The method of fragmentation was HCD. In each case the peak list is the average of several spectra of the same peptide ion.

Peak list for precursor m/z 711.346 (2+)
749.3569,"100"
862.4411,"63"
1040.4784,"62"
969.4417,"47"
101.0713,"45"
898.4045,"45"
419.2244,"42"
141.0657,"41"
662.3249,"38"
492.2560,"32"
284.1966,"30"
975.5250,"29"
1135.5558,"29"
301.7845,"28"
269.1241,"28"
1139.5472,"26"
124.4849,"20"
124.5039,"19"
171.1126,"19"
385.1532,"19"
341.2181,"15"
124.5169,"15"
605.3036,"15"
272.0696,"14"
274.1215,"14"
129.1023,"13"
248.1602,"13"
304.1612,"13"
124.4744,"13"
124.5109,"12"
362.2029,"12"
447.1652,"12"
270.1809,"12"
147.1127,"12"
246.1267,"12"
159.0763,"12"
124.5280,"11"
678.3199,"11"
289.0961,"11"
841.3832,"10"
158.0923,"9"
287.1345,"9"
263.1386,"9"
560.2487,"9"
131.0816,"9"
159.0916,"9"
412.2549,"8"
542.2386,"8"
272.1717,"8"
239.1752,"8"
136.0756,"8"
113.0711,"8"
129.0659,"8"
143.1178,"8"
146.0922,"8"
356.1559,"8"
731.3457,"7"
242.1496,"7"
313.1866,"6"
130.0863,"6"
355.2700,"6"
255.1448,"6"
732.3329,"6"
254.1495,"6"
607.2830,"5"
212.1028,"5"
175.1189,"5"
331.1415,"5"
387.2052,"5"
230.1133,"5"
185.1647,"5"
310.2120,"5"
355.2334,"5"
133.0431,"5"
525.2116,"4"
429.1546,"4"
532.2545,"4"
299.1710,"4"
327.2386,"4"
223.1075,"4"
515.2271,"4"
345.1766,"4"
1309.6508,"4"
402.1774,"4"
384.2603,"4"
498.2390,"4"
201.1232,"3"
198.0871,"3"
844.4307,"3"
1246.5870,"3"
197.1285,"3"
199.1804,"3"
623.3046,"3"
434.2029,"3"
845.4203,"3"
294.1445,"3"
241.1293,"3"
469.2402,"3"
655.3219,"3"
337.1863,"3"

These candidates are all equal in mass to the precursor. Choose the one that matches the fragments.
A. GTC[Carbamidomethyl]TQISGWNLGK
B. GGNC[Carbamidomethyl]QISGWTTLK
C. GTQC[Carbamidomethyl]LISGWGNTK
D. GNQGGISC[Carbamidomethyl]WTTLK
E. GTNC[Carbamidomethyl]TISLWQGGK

Select C (GTQC[Carbamidomethyl]LISGWGNTK).

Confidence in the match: 0.99
Fragment annotation:
749.3569 → y7
862.4411 → y8
101.0713 → imm. Q
419.2244 → y4
141.0657 → b2-H2O
662.3249 → y6
975.5250 → y9
1135.5558 → y10
269.1241 → b3-H2O
605.3036 → y5
129.1023 → y1-H2O
248.1602 → y2
362.2029 → y3
447.1652 → b4
147.1127 → y1
159.0763 → b2
287.1345 → b3
560.2487 → b5
131.0816 → a2
159.0916 → imm. W
542.2386 → b5-H2O
731.3457 → y7-H2O
130.0863 → y1-NH3
732.3329 → y7-NH3
331.1415 → internal SGW
387.2052 → internal C[Carbamidomethyl]LI
133.0431 → imm. C(cam)
429.1546 → b4-H2O
532.2545 → a5
345.1766 → y3-NH3
402.1774 → internal QC[Carbamidomethyl]L
844.4307 → y8-H2O
1246.5870 → y11-NH3
623.3046 → y11-H2O++
845.4203 → y8-NH3
655.3219 → b6-H2O